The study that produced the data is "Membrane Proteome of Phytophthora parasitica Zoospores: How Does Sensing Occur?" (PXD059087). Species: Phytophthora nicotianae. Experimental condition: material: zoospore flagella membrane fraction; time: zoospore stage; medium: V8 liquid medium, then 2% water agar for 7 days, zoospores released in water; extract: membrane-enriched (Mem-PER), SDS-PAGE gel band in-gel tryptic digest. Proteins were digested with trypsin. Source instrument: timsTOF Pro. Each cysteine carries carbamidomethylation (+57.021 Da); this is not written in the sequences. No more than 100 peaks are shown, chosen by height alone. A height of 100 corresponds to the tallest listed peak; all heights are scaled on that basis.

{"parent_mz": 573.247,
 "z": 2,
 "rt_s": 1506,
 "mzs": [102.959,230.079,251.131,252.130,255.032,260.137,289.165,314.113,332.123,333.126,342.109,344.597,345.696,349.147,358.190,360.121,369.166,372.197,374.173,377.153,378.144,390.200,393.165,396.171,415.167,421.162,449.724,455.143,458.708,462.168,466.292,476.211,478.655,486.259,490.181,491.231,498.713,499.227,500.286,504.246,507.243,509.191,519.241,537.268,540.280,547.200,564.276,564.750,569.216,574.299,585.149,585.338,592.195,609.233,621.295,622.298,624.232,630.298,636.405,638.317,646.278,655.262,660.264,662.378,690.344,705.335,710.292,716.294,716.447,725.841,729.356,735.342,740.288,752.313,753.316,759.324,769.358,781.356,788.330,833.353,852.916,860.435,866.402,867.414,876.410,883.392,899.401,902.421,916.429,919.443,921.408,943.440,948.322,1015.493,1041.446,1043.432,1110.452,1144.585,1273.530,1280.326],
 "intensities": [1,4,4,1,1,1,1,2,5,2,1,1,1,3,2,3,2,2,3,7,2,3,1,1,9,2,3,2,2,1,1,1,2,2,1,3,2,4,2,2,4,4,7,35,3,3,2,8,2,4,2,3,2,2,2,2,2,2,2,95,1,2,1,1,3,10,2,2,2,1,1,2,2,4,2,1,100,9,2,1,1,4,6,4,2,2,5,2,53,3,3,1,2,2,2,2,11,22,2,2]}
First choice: DNFMTFENK, 98%
Calculated monoisotopic mass: 1144.4859 Da
Bonds covered: 5 of 8
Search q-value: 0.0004
Fragment annotation:
769.36	y6
638.32	y5
916.43	y7
537.27	y4
377.15	b3
899.40	y7-NH3
230.08	b2
349.15	a3
360.12	b3-NH3
390.20	y3
621.30	y5-NH3
622.30	y5-NH3 isotope
609.23	b5
260.14	y4-H2O 2+
490.18	b4-H2O